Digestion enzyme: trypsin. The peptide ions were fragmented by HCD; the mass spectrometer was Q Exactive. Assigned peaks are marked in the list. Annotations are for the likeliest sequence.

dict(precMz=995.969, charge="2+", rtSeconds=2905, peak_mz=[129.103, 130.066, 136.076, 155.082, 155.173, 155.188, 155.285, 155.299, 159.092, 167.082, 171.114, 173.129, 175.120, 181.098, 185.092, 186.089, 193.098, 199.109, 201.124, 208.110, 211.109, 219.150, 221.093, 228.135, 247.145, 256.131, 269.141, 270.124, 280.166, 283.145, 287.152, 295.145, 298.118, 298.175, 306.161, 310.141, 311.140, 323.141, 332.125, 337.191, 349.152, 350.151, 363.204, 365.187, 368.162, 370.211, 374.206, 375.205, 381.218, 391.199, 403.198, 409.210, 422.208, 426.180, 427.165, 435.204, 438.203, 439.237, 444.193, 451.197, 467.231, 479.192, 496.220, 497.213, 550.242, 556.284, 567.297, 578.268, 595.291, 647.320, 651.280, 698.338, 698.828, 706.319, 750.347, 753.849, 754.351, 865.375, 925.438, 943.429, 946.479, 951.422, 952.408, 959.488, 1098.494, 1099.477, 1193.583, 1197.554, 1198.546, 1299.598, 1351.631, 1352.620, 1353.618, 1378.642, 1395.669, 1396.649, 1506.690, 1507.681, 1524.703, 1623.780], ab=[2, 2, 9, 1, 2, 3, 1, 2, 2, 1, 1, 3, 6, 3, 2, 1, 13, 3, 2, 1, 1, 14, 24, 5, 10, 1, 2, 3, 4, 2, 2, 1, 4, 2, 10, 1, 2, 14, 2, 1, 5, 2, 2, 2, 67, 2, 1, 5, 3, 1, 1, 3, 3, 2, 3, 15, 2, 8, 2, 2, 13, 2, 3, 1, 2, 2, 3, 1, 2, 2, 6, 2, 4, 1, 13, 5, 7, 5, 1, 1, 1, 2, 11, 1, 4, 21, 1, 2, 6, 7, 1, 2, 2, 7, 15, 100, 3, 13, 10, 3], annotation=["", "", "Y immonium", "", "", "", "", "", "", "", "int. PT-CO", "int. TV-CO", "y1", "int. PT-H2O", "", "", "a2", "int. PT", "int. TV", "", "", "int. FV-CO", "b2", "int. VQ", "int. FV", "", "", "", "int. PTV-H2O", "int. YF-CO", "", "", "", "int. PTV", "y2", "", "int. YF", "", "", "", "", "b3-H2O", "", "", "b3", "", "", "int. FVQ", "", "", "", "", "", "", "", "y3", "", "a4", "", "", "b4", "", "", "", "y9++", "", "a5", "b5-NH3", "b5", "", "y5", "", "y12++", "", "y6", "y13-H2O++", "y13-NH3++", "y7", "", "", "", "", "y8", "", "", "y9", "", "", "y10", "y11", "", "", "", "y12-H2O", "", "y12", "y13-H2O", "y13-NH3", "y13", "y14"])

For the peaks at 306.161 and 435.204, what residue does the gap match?
Taking the difference yields 129.043, in agreement with glutamate (E), residue mass 129.043.

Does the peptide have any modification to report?
Yes, it is modified: deamidation on N11.

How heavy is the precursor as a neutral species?
1989.923 Da, found by subtracting 1.00728 from the m/z and multiplying the difference by 2.

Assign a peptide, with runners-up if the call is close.
* GYFVQPTVFSN[+0.9840]VTDEMR (confidence 99%)

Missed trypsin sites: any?
No missed cleavages.

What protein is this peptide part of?
Aldehyde dehydrogenase 1A1 (ALDH1A1, P00352), residues 379 to 395.